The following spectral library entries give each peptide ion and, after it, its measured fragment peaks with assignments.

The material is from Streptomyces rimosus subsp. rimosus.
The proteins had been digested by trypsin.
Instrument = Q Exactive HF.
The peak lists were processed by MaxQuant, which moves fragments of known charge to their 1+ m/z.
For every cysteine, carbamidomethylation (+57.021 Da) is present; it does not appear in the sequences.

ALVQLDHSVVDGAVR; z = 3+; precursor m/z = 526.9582
110.0703 <48>[imm. H] 119.0480 <8> 120.0796 <33> 129.1009 <56> 133.0418 <7> 136.0742 <100> 143.1168 <7> 147.1133 <15>
157.0958 <7> 157.1340 <36>[a2] 159.0902 <6> 169.0954 <9> 175.1195 <28>[y1] 177.1005 <9> 183.1476 <6> 185.0927 <23>
185.1288 <24>[b2] 191.0793 <6> 198.0857 <8> 211.1425 <6> 217.0801 <9> 221.0907 <7> 226.1554 <12> 228.1352 <12>[int. GAV]
229.1553 <86> 242.1842 <6> 244.1666 <36> 246.1544 <7> 254.1464 <7> 270.1424 <7> 274.1845 <7>[y2] 298.1378 <10>
298.1738 <15> 315.2027 <14> 368.1567 <9> 371.1859 <6> 402.2466 <23>[y4] 499.3021 <40> 514.3156 <9> 517.2762 <15>[y5]
560.2999 <8> 571.3154 <9> 572.3469 <8> 616.3433 <16>[y6] 630.8209 <6> 640.3210 <10> 642.3409 <6> 674.3227 <14>
697.8734 <13>[y13^2] 709.4000 <13> 715.3705 <13> 747.3556 <8> 802.4439 <18>[y8] 803.4302 <7> 826.4706 <8> 939.4937 <17>[y9]
977.5670 <8> 1054.5283 <13>[y10] 1161.6447 <12> 1167.6078 <12>[y11] 1210.6696 <7> 1277.6555 <23>[y12-H2O] 1295.6552 <8>[y12] 1430.7184 <8>
How sure: firm

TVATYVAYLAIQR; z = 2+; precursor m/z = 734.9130
102.0557 <8> 110.0720 <21> 120.0814 <31> 129.1028 <14> 130.0656 <7> 136.0762 <37>[imm. Y] 143.0819 <8> 159.0921 <17>
171.1132 <7>[int. VA] 173.0934 <11>[int. AT] 173.1290 <100>[a2] 175.1196 <48>[y1] 185.1654 <12> 197.1291 <7> 201.1240 <68>[b2] 213.1604 <11>
215.1397 <11> 218.0603 <25> 226.1193 <12> 235.1445 <7> 254.1495 <9>[b3-H2O] 265.1187 <9>[int. TY] 272.1623 <21>[b3] 277.1187 <9>
284.1587 <7> 286.1519 <7>[y2-NH3] 300.1565 <8> 303.1776 <8>[y2] 318.1462 <13>[int. ATY-H2O] 336.1570 <8>[int. ATY] 355.1981 <19>[b4-H2O] 416.2629 <28>[y3]
487.3018 <24>[y4] 500.2544 <9> 518.2624 <11>[b5-H2O] 523.2621 <8> 543.2922 <7> 577.2830 <12> 589.3049 <8> 600.3853 <19>[y5]
632.3383 <8> 657.4087 <9> 672.3362 <7> 763.4494 <46>[y6] 770.4944 <10> 834.4846 <98>[y7] 844.4182 <10> 933.5550 <76>[y8]
941.5049 <9> 983.4788 <6> 1024.4286 <8> 1096.6191 <49>[y9] 1178.6252 <7> 1191.5844 <10> 1197.6656 <36>[y10] 1268.7029 <60>[y11]
1347.7039 <7> 1363.6738 <7> 1446.7781 <9> 1609.8380 <20> 1738.8661 <23> 1784.9445 <26> 1885.9504 <45> 1985.0125 <20>
How sure: firm

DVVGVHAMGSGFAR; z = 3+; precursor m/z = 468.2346
110.0718 <100>[imm. H] 112.0871 <6>[imm. R-NH3] 115.0867 <6> 120.0812 <61>[imm. F] 127.0867 <6> 129.1028 <13>[int. VG-CO] 136.0762 <17> 138.0661 <6>
141.1023 <5> 142.0865 <7> 157.0969 <7>[int. VG] 157.1342 <15> 158.0920 <7>[y1-NH3] 169.0975 <5> 169.1337 <9> 175.1194 <41>[y1]
181.1088 <6>[int. HA-CO] 183.1127 <8> 183.1494 <12> 185.1288 <10> 187.1080 <87>[a2] 191.0874 <17> 197.1287 <14> 201.1237 <5>
207.1128 <19> 209.1046 <21>[int. HA] 211.1441 <8> 213.1236 <8> 215.1029 <20>[b2] 227.1027 <5> 240.1343 <9> 244.1660 <6>
256.1645 <8>[int. VVG] 272.1722 <5> 274.1881 <48> 279.1703 <9> 283.1449 <8> 294.1547 <9>[int. GVH] 327.1671 <11> 345.2248 <26>
353.2169 <18> 355.1617 <6> 365.1921 <6>[int. GVHA] 369.1881 <17> 389.2137 <7> 393.2267 <6>[y3] 411.2241 <6> 411.7159 <5>
413.2177 <6> 440.2515 <43> 450.2332 <17> 476.2483 <27> 583.3933 <5> 623.3128 <8> 666.3928 <21> 680.3326 <5>
725.3407 <54>[y7] 751.3734 <9> 796.3788 <62>[y8] 803.4479 <13> 933.4296 <8>[y9] 1029.5453 <12> 1089.5288 <12>[y11] 1187.5940 <36>
How sure: firm

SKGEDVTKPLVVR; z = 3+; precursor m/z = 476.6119
110.0720 <8> 120.0814 <5> 129.1029 <100> 130.0871 <2> 143.1184 <4> 147.1134 <5> 158.0934 <1>[y1-NH3] 159.0773 <2>[int. GE-CO]
171.1134 <3> 175.1198 <14>[y1] 183.1497 <5>[int. PL-CO] 185.1654 <13>[int. LV-CO] 187.0721 <3>[int. GE] 187.1083 <3> 191.0793 <2> 195.0899 <2>
198.1238 <3>[b2-H2O] 199.1084 <3>[b2-NH3] 201.1255 <1>[int. VT] 211.1451 <4>[int. PL] 212.1417 <2>[int. TK-H2O] 213.1607 <9>[int. LV] 216.1351 <6>[b2] 230.1507 <8>[int. TK]
232.1425 <1> 233.1683 <1> 257.1646 <2>[y2-NH3] 258.1476 <1> 274.1910 <2>[y2] 276.1584 <2> 302.1002 <13>[int. GED] 310.2141 <3>[int. PLV]
356.2509 <2>[y6^2] 373.1761 <4> 373.2579 <9>[y3] 401.1693 <2>[int. GEDV] 402.2054 <1>[b4] 458.2447 <3> 459.2637 <1> 482.2935 <1>
486.3437 <10>[y4] 502.2156 <2> 513.8229 <3>[y9^2] 514.3328 <2> 517.2305 <4>[b5] 566.3834 <1> 569.3192 <4>[b11-NH3^2] 583.3951 <90>[y5]
585.4120 <2> 588.3123 <1> 616.3138 <2> 640.3551 <13> 640.3636 <2> 690.3613 <3> 701.4100 <3> 711.4893 <7>[y6]
712.5115 <2> 717.3474 <2>[b7] 739.4257 <21> 812.5378 <15>[y7] 837.4380 <1> 911.6194 <4>[y8] 1026.6647 <2> 1212.7014 <28>[y11]
How sure: firm